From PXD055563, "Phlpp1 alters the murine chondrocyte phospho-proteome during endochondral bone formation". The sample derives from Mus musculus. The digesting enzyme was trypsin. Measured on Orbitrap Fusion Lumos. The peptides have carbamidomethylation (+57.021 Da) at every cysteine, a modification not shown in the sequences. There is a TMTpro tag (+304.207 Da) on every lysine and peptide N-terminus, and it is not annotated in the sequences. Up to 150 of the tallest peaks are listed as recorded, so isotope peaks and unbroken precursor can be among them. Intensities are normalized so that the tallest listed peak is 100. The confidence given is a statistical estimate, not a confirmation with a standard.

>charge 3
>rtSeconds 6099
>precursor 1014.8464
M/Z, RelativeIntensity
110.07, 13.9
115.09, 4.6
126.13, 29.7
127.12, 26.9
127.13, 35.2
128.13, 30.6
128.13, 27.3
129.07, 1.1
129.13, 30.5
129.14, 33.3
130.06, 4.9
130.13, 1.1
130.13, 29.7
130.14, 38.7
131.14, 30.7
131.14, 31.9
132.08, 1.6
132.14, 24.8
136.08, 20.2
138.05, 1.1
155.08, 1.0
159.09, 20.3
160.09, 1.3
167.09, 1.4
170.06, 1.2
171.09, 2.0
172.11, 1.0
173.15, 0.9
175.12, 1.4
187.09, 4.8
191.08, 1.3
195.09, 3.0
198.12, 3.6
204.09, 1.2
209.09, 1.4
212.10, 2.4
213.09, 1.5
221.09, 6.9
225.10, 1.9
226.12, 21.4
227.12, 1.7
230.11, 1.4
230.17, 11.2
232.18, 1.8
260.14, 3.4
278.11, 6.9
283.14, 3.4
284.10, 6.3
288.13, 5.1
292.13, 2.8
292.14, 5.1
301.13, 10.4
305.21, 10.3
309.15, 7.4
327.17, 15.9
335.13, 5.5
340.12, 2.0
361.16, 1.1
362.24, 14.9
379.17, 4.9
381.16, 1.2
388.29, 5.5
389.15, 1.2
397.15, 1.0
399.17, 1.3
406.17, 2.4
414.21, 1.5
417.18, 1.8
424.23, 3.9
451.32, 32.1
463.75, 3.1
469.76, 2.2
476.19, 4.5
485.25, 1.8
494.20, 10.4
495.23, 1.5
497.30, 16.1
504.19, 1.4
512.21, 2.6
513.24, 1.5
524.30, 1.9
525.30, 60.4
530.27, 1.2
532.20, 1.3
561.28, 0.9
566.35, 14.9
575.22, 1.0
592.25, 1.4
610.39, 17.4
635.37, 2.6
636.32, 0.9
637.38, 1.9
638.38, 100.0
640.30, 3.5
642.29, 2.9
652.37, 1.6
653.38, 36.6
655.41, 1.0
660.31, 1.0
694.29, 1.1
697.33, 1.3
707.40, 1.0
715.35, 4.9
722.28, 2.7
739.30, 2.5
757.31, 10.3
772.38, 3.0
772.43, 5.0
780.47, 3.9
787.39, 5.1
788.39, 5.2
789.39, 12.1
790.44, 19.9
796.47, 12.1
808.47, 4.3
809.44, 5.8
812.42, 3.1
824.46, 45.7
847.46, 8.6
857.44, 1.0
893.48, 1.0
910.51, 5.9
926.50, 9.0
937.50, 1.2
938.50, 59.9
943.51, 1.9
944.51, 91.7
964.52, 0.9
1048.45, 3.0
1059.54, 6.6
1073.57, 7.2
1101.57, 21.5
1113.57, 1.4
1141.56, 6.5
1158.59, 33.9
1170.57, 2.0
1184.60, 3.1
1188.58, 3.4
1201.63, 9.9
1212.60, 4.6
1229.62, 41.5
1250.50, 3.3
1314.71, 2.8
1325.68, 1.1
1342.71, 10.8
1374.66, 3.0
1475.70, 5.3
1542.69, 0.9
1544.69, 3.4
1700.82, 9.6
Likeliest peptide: GYIWNYGAIPQTWEDPGHSDK
How sure: 0.99
Molecular formula: C128[13C]14H202N30[15N]4O40
Calculated mass: 3041.5169 Da
Precursor error: +0.2 ppm
Intensity explained: 89%
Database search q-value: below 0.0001
Protein: Inorganic pyrophosphatase (Ppa1, Q9D819)
Position in protein: 89-109
Organism: Mus musculus
Measured neutral mass: 3041.517 Da
Residues the ladder does not order: P10-Q11
Peak assignments:
- 451.32: y1
- 566.35: y2
- 653.38: y3
- 790.44: y4
- 847.46: y5
- 424.23: y5++
- 944.51: y6
- 1059.54: y7
- 530.27: y7++
- 1188.58: y8
- 1374.66: y9
- 1475.70: y10
- 1700.82: y12
- 362.24: b1
- 525.30: b2
- 638.38: b3
- 824.46: b4
- 938.50: b5
- 1101.57: b6
- 1158.59: b7
- 1229.62: b8
- 1342.71: b9
- 635.37: y3-H2O
- 772.43: y4-H2O
- 926.50: y6-H2O
- 463.75: y6-H2O++
- 1170.57: y8-H2O
- 1141.56: b7-NH3
- 1212.60: b8-NH3
- 1325.68: b9-NH3
- 497.30: a2
- 610.39: a3
- 796.47: a4
- 910.51: a5
- 1073.57: a6
- 1201.63: a8
- 1314.71: a9
- 129.07: int GA
- 155.08: int PG
- 167.09: int GH-CO
- 195.09: int GH
- 198.12: int PQ-CO
- 212.10: int QT-H2O
- 213.09: int DP
- 221.09: int YG
- 225.10: int HS
- 226.12: int PQ
- 230.11: int QT
- 260.14: int TW-CO
- 278.11: int NY
- 288.13: int TW
- 292.13: int YGA
- 292.14: int PGH
- 301.13: int WN
- 309.15: int PQT-H2O
- 327.17: int PQT
- 335.13: int NYG
- 340.12: int HSD
- 379.17: int PGHS
- 397.15: int GHSD
- 399.17: int TWE-H2O
- 406.17: int NYGA
- 414.21: int IWN
- 417.18: int TWE
- 494.20: int PGHSD
- 513.24: int PQTW
- 532.20: int TWED
- 642.29: int PQTWE
- 757.31: int PQTWED
- 110.07: H immonium
- 136.08: Y immonium
- 159.09: W immonium
- 305.21: intact tag
- 126.13: reporter
- 127.12: reporter
- 127.13: reporter
- 128.13: reporter
- 128.13: reporter
- 129.13: reporter
- 129.14: reporter
- 130.13: reporter
- 130.13: reporter
- 130.14: reporter
- 131.14: reporter
- 131.14: reporter
- 132.14: reporter
- 160.09: W immonium iso1
- 227.12: int PQ iso1